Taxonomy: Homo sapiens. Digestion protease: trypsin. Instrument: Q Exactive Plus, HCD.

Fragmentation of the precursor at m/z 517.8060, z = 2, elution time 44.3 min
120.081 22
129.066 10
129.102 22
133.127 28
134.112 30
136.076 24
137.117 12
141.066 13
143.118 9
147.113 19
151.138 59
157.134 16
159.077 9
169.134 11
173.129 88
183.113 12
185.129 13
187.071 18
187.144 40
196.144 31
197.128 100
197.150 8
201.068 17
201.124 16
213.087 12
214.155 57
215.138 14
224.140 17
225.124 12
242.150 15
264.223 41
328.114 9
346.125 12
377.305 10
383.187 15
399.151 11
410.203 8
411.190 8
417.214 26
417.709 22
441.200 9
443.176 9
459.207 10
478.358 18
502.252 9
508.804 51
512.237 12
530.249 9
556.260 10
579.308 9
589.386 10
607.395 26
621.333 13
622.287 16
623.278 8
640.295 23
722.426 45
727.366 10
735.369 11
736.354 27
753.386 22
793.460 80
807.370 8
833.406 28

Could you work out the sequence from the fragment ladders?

Taking the precursor at m/z 517.8060 with its charge of 2+, we get a neutral mass of 1033.597 Da.

y ions read from the C-terminal end; the starting point is water plus a proton (19.018):
y1 151.138: +132.120 = K(+4.03)
y2 264.223: +113.085 = L/I
y3 377.305: +113.082 = L/I
y4 478.358: +101.053 = T
y5 607.395: +129.037 = E
y6 722.426: +115.031 = D
y7 793.460: +71.034 = A
Going from the last y ion to the whole peptide (MH+): 241.14 = a gap consistent with L/I + Q

What the steps support is <241.14>ADETLLK[Label:2H(4)]; they leave the rest open. L stands for leucine or isoleucine, which have the same mass.

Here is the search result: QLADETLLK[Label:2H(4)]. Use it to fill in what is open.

QL weighs 241.143, for the gap of 241.14.
The peptide's calculated mass is 1033.596 Da.

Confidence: high
Fragment annotation:
y7 793.460
y1 151.138
a2 214.155
prec-H2O++ 508.804
y6 722.426
y2 264.223
y1-NH3 134.112
y1-H2O 133.127
y5 607.395
b6-H2O 640.295
b7-H2O 753.386
y4 478.358
b2-H2O 224.140
b2 242.150
internal DET 346.125
b2-NH3 225.124
internal DETL 459.207
y5-H2O 589.386
y3 377.305
internal DET-H2O 328.114
b4-H2O 410.203
b4-NH3 411.190